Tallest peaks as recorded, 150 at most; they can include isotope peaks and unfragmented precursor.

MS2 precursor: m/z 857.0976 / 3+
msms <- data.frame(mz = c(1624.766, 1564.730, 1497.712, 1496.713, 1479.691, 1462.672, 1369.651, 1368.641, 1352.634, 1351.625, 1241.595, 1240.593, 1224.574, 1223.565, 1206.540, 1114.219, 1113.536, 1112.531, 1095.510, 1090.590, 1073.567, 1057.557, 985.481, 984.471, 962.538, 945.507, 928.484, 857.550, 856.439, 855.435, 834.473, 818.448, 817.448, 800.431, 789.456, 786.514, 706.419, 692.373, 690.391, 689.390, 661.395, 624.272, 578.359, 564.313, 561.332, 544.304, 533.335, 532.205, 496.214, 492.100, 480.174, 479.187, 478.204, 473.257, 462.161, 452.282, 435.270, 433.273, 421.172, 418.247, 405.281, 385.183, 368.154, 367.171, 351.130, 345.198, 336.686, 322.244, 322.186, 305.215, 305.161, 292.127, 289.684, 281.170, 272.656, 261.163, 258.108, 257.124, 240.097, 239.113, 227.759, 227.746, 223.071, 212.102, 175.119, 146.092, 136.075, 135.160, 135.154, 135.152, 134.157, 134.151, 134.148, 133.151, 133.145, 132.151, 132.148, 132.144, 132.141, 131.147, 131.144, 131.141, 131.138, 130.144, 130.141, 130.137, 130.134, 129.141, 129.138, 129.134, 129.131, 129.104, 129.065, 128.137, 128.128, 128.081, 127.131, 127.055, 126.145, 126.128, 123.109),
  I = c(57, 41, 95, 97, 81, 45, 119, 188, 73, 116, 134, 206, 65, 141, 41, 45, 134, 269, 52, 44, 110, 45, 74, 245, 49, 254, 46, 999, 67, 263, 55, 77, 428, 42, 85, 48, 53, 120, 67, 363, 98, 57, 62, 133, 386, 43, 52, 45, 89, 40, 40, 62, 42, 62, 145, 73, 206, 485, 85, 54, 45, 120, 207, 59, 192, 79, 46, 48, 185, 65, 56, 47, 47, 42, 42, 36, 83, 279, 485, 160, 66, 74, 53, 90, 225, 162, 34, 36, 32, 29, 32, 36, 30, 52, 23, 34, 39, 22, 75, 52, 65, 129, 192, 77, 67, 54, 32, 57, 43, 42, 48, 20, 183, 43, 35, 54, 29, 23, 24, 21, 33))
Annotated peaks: tag reporter 126.128, tag reporter 127.131, tag reporter 128.128, tag reporter 128.137, tag reporter 129.131, tag reporter 129.134, tag reporter 129.138, tag reporter 129.141, tag reporter 130.134, tag reporter 130.137, tag reporter 130.141, tag reporter 130.144, tag reporter 131.138, tag reporter 131.141, tag reporter 131.144, tag reporter 131.147, tag reporter 132.141, tag reporter 132.144, tag reporter 132.148, tag reporter 132.151, tag reporter 133.145, tag reporter 133.151, tag reporter 134.148, tag reporter 134.151, tag reporter 134.157, tag reporter 135.152, tag reporter 135.154, tag reporter 135.160, imm. Y 136.075, y1 175.119, internal-QE-H2O 240.097, internal-QQ 257.124, internal-QE 258.108, internal-YQ 292.127, y2-NH3 305.161, tag ion 305.215, y2 322.186, internal-QQQ 385.183, a1 405.281, y3-NH3 418.247, internal-QEY 421.172, b1 433.273, y3 435.270, a2 533.335, b2-NH3 544.304, b2 561.332, y4 564.313, a3 661.395, b3 689.390, b3 iso1 690.391, y5 692.373, a4 789.456, b4 817.448, b4 iso1 818.448, y6 855.435, y6 iso1 856.439, b5-NH3 928.484, b5 945.507, y7 984.471, y7 iso1 985.481, b6 1073.567, y8-NH3 1095.510, y8 1112.531, y8 iso1 1113.536, y9-NH3 1223.565, y9-NH3 iso1 1224.574, y9 1240.593, y9 iso1 1241.595, y10-NH3 1351.625, y10-NH3 iso1 1352.634, y10 1368.641, y10 iso1 1369.651, y11-NH3 1479.691, y11 1496.713, y11 iso1 1497.712, y12 1624.766
Best hit: (+304.21)-QQQQQQQQQQEYQELFR
Certainty: confident
Mods: a TMTpro tag on the N-terminus; Formula: C103[13C]7H170N32[15N]2O37; Intensity explained: 68%; Bonds covered: 16 of 16; Organism: Homo sapiens; Residues the ladder does not order: none

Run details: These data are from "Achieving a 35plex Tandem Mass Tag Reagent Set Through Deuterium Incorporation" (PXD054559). Sample source (organism): Homo sapiens. Conditions of this sample: material: cells. Protease: trypsin. Fragmentation technique: HCD.